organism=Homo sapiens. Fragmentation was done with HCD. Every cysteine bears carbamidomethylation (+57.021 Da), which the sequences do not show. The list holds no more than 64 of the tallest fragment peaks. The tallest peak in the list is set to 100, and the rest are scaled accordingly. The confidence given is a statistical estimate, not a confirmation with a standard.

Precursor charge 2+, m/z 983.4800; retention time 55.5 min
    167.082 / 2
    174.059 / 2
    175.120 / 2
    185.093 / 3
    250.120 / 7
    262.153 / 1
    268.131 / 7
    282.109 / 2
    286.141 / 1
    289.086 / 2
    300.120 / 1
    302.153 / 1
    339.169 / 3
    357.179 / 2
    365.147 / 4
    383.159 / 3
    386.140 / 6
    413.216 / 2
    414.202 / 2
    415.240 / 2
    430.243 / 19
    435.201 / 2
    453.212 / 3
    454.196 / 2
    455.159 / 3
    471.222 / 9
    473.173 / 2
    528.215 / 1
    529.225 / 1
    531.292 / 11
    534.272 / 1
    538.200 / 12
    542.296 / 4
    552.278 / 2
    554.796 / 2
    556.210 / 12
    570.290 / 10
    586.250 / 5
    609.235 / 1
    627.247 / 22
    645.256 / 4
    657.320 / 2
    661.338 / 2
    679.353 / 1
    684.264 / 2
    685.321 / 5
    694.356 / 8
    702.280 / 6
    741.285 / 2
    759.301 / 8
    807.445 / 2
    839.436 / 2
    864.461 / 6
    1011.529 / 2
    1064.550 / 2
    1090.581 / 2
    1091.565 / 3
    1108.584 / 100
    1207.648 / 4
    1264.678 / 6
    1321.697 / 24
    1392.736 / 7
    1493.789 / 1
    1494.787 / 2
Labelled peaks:
175.12  y1
262.15  y2
430.24  y4
531.29  y5
694.36  y6
807.45  y7
864.46  y8
1011.53  y9
1108.58  y10
554.80  y10^2+
1207.65  y11
1264.68  y12
1321.70  y13
1392.74  y14
1493.79  y15
839.44  y17^2+
174.06  b1
289.09  b2
386.14  b3
473.17  b4
645.26  b6
702.28  b7
759.30  b8
413.22  y4-NH3
1090.58  y10-H2O
1091.57  y10-NH3
455.16  b4-H2O
556.21  b5-H2O
627.25  b6-H2O
684.26  b7-H2O
741.29  b8-H2O
167.08  internal-PS-H2O
185.09  internal-PS
268.13  internal-PST-H2O
282.11  internal-DPS-H2O
286.14  internal-PST
300.12  internal-DPS
302.15  internal-PFG
357.18  internal-PSTA
414.20  internal-PSTAG
471.22  internal-PSTAGG
679.35  internal-PFGLYT
1494.79  y15 isotope
First choice: (+42.01)-MDPSTAGGVPFGLYTPASR
How sure: firm, 99%
Formula: C87H132N22O28S
Calculated monoisotopic mass: 1964.9302 Da
Error: +7.7 ppm
Backbone bonds with an ion: 17 of 18
Source protein: E3 ubiquitin-protein ligase ZNRF1 (ZNRF1, Q8ND25)
Measured neutral mass: 1964.945 Da
Order not fixed by the main ion series: P16-A17